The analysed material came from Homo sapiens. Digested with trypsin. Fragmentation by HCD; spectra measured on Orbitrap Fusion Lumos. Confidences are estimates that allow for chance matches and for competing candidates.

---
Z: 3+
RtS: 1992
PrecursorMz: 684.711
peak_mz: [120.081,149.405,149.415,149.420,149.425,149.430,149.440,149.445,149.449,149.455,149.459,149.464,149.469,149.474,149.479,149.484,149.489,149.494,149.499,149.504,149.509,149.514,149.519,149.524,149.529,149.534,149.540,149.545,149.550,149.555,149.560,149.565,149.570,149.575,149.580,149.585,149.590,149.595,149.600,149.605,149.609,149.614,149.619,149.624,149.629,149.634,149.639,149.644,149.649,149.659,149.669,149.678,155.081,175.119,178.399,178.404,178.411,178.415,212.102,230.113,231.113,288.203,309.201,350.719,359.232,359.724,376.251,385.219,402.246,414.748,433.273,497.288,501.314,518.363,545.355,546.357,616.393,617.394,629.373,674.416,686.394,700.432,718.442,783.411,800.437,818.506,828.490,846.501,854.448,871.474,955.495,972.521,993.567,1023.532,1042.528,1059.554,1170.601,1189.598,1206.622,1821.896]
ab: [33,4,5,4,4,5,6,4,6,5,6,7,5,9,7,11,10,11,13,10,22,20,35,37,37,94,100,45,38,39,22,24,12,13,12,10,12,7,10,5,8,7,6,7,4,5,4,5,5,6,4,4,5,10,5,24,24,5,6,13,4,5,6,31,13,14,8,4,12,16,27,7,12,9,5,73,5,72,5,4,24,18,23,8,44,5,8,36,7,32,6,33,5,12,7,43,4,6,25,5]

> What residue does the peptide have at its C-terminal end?
That is arginine (R).

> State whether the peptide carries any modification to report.
Yes. Mods: a TMTpro tag on the N-terminus.

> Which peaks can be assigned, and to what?
120.081 -> F immonium; 175.119 -> y1; 288.203 -> y2; 376.251 -> b1; 385.219 -> y3-NH3; 402.246 -> y3; 433.273 -> b2; 501.314 -> y4; 518.363 -> a3; 546.357 -> b3; 617.394 -> b4; 629.373 -> y5; 686.394 -> y6; 700.432 -> b5-H2O; 718.442 -> b5; 783.411 -> y7-NH3; 800.437 -> y7; 818.506 -> a6; 828.490 -> b6-H2O; 846.501 -> b6; 854.448 -> y8-NH3; 871.474 -> y8; 955.495 -> y9-NH3; 972.521 -> y9; 993.567 -> b7; 1042.528 -> y10-NH3; 1059.554 -> y10; 1189.598 -> y11-NH3; 1206.622 -> y11

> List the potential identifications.
[TMTpro]-AGIATQFSTANGQVNLR
ID confidence: 99%
Other contenders: none close

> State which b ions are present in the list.
b1, b2, b3, b4, b5, b6 and b7.

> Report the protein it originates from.
Zinc finger protein 148 (ZNF148, Q9UQR1), residues 742 to 758.

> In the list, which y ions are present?
y1, y2, y3, y4, y5, y6, y7, y8, y9, y10 and y11.